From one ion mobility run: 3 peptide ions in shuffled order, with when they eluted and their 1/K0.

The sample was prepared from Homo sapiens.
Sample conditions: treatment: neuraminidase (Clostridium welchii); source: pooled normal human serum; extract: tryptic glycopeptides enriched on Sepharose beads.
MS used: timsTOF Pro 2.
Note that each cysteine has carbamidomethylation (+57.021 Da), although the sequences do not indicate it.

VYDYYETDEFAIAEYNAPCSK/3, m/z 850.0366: 15.7 min, 1/K0 1.027
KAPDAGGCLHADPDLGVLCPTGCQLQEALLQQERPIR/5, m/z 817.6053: 16.7 min, 1/K0 0.969
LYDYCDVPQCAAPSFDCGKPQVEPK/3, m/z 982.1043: 13.1 min, 1/K0 1.007